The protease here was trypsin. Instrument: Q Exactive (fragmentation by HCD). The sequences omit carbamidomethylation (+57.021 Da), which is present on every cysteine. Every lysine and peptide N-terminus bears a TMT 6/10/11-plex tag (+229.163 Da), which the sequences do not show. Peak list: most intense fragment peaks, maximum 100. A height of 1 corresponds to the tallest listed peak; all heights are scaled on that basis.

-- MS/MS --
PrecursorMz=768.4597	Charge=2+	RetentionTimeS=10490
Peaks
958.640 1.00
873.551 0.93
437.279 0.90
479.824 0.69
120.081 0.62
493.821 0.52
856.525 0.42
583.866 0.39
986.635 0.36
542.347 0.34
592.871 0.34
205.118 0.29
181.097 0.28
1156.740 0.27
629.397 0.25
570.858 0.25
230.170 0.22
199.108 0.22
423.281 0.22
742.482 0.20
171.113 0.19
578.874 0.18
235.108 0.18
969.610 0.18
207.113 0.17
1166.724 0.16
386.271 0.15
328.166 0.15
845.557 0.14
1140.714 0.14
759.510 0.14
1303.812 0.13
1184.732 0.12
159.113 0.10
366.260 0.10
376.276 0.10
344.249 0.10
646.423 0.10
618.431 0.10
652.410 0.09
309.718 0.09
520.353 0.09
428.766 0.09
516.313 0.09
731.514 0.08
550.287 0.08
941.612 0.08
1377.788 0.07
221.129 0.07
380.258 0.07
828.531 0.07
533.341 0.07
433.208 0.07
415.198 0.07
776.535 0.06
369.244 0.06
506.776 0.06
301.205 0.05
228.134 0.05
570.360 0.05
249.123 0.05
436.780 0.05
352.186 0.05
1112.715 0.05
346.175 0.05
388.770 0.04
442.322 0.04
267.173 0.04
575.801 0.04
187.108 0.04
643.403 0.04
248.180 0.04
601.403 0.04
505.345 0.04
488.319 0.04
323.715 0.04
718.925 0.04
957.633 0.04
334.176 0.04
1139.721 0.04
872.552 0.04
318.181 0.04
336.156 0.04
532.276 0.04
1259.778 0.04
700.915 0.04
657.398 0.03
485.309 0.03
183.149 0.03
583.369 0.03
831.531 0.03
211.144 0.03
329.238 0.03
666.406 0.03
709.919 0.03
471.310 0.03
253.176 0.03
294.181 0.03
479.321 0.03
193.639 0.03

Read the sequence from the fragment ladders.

Neutral precursor mass: 1534.905 Da, from m/z 768.4597 at charge 2+.

y series, read from the C-terminus, beginning at water plus a proton (19.018):
y2 205.118: +186.100 = a mass that would fit S + V
y3 352.186: +147.068 = F
y5 550.287: +198.101 = a mass that would fit P + T
Last y -> MH+ (whole peptide): 985.63 = an unassigned stretch

Here is the b series, read from the N-terminus and starting from a proton (1.007):
b1 386.271: +385.264 = R with the terminal +229.16
b2 533.341: +147.070 = F
b3 646.423: +113.082 = L/I
b4 759.510: +113.087 = L/I
b5 873.551: +114.041 = N
b6 986.635: +113.084 = L/I
b8 1184.732: +198.097 = a mass that would fit P + T
From: last b ion; to: whole peptide (MH+ - H2O); difference: 333.17 = an unassigned stretch

What the steps support is RFLLNL<198.097>F<186.100>; they leave the rest open. Mass does not tell L from I, so L stands for either.

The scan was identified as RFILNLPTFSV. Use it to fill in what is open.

198.097: PT, 198.100 by calculation
186.100: SV, 186.100 by calculation
The whole peptide comes to 1534.907 Da, against 1534.905 measured.

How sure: 99%
Fragment ions:
| m/z | ion |
|---|---|
| 120.081 | imm. F |
| 171.113 | int PT-CO |
| 181.097 | int PT-H2O |
| 183.149 | int LP-CO |
| 187.108 | y2-H2O |
| 199.108 | int PT |
| 205.118 | y2 |
| 207.113 | int FS-CO |
| 211.144 | int LP |
| 221.129 | int TF-CO |
| 228.134 | int LN |
| 230.170 | intact tag |
| 235.108 | int FS |
| 249.123 | int TF |
| 328.166 | int PTF-H2O |
| 334.176 | y3-H2O |
| 336.156 | int TFS |
| 346.175 | int PTF |
| 352.186 | y3 |
| 386.271 | b1 |
| 428.766 | b5-NH3^2+ |
| 433.208 | int PTFS |
| 437.279 | b5^2+ |
| 485.309 | b6-NH3^2+ |
| 493.821 | b6^2+ |
| 505.345 | a2 |
| 516.313 | b2-NH3 |
| 532.276 | y5-H2O |
| 533.341 | b2 |
| 542.347 | b7^2+ |
| 550.287 | y5 |
| 583.866 | b8-H2O^2+ |
| 592.871 | b8^2+ |
| 618.431 | a3 |
| 629.397 | b3-NH3 |
| 646.423 | b3 |
| 657.398 | b9-H2O^2+ |
| 666.406 | b9^2+ |
| 700.915 | b10-H2O^2+ |
| 709.919 | b10^2+ |
| 731.514 | a4 |
| 742.482 | b4-NH3 |
| 759.510 | b4 |
| 845.557 | a5 |
| 856.525 | b5-NH3 |
| 873.551 | b5 |
| 958.640 | a6 |
| 969.610 | b6-NH3 |
| 986.635 | b6 |
| 1156.740 | a8 |
| 1166.724 | b8-H2O |
| 1184.732 | b8 |